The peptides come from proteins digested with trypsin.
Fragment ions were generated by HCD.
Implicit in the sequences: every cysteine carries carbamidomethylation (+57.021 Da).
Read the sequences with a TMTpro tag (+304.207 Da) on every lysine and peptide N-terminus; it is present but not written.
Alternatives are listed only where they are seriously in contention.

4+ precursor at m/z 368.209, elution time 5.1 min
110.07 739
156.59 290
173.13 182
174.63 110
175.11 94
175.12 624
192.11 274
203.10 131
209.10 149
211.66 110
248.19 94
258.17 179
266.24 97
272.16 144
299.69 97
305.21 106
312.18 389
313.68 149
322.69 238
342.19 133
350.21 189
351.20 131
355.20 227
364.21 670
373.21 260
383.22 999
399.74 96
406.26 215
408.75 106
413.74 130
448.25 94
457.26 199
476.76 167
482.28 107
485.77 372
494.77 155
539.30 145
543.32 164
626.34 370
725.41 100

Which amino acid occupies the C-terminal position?
R, that is, arginine.

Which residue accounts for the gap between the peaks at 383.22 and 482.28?
The interval measures 99.06 and matches valine (V), residue mass 99.07.

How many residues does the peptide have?
It has 11 residues.

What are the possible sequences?
THTTVSGVAHR
Confidence in the match: very high

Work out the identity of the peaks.
110.07: H immonium; 156.59: y2(2+); 175.11: internal TT-CO; 175.12: y1; 192.11: y3(2+); 203.10: internal TT; 209.10: internal AH; 272.16: b2(2+); 305.21: whole tag; 312.18: y2; 313.68: b3-H2O(2+); 322.69: b3(2+); 364.21: b4-H2O(2+); 373.21: b4(2+); 383.22: y3; 406.26: b1; 413.74: b5-H2O(2+); 457.26: b6-H2O(2+); 482.28: y4; 485.77: b7-H2O(2+); 494.77: b7(2+); 539.30: y5; 543.32: b2; 626.34: y6; 725.41: y7

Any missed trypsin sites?
Missed cleavages: none.

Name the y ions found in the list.
y1, y2, y3, y4, y5, y6 and y7.

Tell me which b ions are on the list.
b1, b2, b3, b4 and b7.

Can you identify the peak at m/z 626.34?
m/z 626.34 represents y6, namely the last 6 residues (SGVAHR), charge 1+.